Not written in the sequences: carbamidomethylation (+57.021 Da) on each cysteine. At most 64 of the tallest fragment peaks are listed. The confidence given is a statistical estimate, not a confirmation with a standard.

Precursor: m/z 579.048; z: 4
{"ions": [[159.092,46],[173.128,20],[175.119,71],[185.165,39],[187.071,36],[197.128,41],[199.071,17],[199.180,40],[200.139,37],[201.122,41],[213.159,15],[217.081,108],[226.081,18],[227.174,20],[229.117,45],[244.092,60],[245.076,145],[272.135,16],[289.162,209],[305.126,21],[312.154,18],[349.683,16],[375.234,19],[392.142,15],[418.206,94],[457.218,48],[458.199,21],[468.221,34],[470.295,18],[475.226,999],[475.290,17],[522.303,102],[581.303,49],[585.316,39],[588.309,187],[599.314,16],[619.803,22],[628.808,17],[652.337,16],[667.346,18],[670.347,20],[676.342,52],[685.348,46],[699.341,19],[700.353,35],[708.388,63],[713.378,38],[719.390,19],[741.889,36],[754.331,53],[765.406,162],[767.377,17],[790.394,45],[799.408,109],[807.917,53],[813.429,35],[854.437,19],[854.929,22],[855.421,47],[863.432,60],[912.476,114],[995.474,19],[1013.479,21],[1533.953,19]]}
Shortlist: {"ENKNLADEVKDLLDQIGEGGR": 0.99}
Modified residues: none | Calculated mass: 2312.1608 Da | Bond coverage: 13 of 20 | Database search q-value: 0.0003 | Protein: Myosin heavy chain, muscle (PSYICH_LOCUS1747, A0A9P0CBR1) | Location: 1498-1518 | Neutral mass: 2312.163 Da
Fragment ions: {"y1": 175.119, "internal AD": 187.071, "internal LL-CO": 199.180, "internal EV-CO": 201.122, "internal DE-CO": 217.081, "b2-H2O": 226.081, "internal LL": 227.174, "internal EV": 229.117, "b2": 244.092, "internal DE": 245.076, "y3-NH3": 272.135, "y3": 289.162, "y7-H2O++": 349.683, "y4": 418.206, "y5-H2O": 457.218, "y5-NH3": 458.199, "b4-H2O": 468.221, "internal KDLL": 470.295, "y5": 475.226, "b5-H2O": 581.303, "y6": 588.309, "b5": 599.314, "b11-H2O++": 619.803, "b11++": 628.808, "b6-H2O": 652.337, "b6": 670.347, "b12-H2O++": 676.342, "b12++": 685.348, "y7-NH3": 699.341, "b13++": 741.889, "b7-H2O": 767.377, "b14-H2O++": 790.394, "b14++": 799.408, "b15-H2O++": 854.437, "b15-NH3++": 854.929, "b15++": 863.432, "b9-H2O": 995.474, "b9": 1013.479}

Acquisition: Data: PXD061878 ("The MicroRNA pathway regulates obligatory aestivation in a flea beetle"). The sample originates from Psylliodes chrysocephalus. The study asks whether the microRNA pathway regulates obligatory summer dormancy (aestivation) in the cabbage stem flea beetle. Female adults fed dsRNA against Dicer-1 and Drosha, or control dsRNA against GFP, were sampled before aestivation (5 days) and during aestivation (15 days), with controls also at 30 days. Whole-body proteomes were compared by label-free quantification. The sample: material: whole body, adult females (pool of 4). Peptides were produced with trypsin as the protease. Setup: Q Exactive, HCD.